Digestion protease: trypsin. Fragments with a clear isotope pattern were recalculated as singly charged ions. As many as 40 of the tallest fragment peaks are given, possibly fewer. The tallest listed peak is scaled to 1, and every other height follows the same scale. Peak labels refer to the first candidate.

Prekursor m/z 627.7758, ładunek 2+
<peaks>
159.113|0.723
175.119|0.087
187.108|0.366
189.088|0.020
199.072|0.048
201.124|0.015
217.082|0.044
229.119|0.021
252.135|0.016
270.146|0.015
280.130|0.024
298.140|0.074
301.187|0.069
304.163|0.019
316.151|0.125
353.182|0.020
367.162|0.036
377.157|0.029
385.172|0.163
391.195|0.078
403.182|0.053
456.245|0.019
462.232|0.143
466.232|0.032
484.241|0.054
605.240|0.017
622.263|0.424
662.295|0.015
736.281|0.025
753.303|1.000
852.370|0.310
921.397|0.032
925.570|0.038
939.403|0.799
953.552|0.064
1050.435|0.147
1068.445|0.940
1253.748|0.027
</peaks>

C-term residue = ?
R = arginine.

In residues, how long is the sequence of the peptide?
11 residues in total.

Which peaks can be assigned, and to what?
- 175.119: y1 +R
- 304.163: y2 +E
- 391.195: y3 +S
- 462.232: y4 +A
- 622.263: y5 +C[Carbamidomethyl]
- 753.303: y6 +M
- 377.157: y6++
- 852.370: y7 +V
- 939.403: y8 +S
- 1068.445: y9 +E
- 187.108: b2 +SV
- 316.151: b3 +E
- 403.182: b4 +S
- 605.240: y5-NH3
- 736.281: y6-NH3
- 921.397: y8-H2O
- 1050.435: y9-H2O
- 298.140: b3-H2O
- 385.172: b4-H2O
- 484.241: b5-H2O
- 159.113: a2
- 189.088: internal-ES-CO
- 199.072: internal-ES-H2O
- 201.124: internal-VE-CO
- 217.082: internal-ES
- 229.119: internal-VE

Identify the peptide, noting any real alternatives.
SVESVMC[Carbamidomethyl]ASER
Chance of being right: 0.99

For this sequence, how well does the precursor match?
We calculate m/z 627.7763, so the error is -0.8 ppm.

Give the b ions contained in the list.
b2, b3 and b4.

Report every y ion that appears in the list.
y1, y2, y3, y4, y5, y6, y7, y8 and y9.

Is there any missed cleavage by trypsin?
Missed sites: 0.